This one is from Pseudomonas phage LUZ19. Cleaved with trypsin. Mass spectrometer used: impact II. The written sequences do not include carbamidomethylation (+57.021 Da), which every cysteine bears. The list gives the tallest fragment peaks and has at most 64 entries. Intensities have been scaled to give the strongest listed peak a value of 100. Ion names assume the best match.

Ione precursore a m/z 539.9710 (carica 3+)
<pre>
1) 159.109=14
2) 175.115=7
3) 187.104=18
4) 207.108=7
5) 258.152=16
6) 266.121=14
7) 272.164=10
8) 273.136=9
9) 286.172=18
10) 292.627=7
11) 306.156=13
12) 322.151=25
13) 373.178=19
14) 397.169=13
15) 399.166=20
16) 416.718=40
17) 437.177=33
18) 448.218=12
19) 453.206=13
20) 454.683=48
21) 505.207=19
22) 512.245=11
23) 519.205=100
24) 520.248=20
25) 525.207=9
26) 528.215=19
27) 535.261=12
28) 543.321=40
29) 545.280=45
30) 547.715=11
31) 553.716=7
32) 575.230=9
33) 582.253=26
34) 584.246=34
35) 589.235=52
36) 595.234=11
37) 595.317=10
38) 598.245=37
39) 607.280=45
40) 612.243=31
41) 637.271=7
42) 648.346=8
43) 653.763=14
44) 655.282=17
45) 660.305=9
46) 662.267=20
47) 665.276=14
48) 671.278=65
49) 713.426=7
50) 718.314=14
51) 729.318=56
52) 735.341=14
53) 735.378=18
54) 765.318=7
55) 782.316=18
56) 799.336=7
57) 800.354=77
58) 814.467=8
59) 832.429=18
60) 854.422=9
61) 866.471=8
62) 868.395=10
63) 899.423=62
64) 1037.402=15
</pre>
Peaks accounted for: 266.121 [b2], 272.164 [y5++], 543.321 [y5], 545.280 [b5-NH3], 713.426 [y7], 814.467 [y8]
Shortlist:
* QHKPAIETGLPALSR [0.90]
Modified residues: none | Monoisotopic mass: 1616.8998 Da | Precursor error: -5.4 ppm | Matched intensity: 9% | Protein's organism: Pseudomonas phage | Observed mass: 1616.891 Da | Order not fixed by the main ion series: Q1-H2, K3-E7, G9-L10, P11-R15